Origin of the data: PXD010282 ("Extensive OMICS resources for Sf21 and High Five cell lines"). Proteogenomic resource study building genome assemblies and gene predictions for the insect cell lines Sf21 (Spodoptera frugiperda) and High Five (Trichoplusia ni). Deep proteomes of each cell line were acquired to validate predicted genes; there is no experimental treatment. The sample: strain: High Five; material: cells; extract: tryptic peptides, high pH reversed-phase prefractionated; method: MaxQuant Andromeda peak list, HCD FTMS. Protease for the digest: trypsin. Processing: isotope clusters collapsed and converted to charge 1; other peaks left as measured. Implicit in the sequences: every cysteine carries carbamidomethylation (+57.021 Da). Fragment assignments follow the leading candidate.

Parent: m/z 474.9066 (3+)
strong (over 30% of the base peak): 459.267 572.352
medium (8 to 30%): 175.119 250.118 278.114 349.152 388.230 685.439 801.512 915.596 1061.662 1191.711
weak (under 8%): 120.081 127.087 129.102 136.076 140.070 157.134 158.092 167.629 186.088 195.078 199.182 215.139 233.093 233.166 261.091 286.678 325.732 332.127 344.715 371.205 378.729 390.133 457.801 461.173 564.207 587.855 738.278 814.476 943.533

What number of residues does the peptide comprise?
The peptide has 12 residues.

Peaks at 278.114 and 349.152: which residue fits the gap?
A gap of 71.038 fits alanine (A), residue mass 71.037.

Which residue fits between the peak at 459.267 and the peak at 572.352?
Between the peaks lies a gap of 113.085, matching leucine or isoleucine (L/I), for which the residue mass is 113.084.

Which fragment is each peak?
m/z 175.119: y1 +R
m/z 388.230: y3 +NV
m/z 459.267: y4 +A
m/z 572.352: y5 +I
m/z 286.678: y5(2+)
m/z 685.439: y6 +L
m/z 814.476: y7 +E
m/z 943.533: y8 +E
m/z 278.114: b2 +NY
m/z 349.152: b3 +A
m/z 738.278: b6 +MEE
m/z 158.092: y1-NH3
m/z 371.205: y3-NH3
m/z 261.091: b2-NH3
m/z 332.127: b3-NH3
m/z 250.118: a2
m/z 186.088: int(AN)
m/z 390.133: int(MEE)
m/z 461.173: int(AMEE)
m/z 136.076: imm(Y)

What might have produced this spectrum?
NYAMEELIANVR [0.99]

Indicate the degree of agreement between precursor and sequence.
With a calculated m/z of 474.9064, the error comes to +0.5 ppm.

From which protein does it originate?
Uncharacterized protein LOC118262596 (LOC118262596, A0A9R0CUS2, Spodoptera frugiperda), residues 64 to 75; the same sequence is also encoded elsewhere (other genes: 2).

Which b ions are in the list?
b2, b3 and b6.

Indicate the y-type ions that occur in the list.
y1, y3, y4, y5, y6, y7 and y8.